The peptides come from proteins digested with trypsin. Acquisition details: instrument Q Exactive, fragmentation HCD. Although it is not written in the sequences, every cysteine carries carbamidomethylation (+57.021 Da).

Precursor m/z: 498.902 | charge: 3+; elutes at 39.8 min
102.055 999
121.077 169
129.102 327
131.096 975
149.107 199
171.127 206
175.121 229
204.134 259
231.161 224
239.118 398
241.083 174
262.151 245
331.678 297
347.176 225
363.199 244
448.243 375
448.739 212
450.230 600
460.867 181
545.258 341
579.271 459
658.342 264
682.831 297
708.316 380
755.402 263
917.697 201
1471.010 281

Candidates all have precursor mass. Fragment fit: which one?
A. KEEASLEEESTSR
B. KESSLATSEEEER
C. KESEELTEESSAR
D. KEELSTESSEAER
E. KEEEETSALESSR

A = KEEASLEEESTSR. Matched b and y ions: 8 for A, 1 for B, 1 for C, 1 for D and 3 for E.

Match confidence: 0.99
Annotation: y1 at 175.121 | y2 at 262.151 | y3 at 363.199 | y4 at 450.230 | y5 at 579.271 | y6 at 708.316 | b5 at 545.258 | b6 at 658.342 | imm(E) at 102.055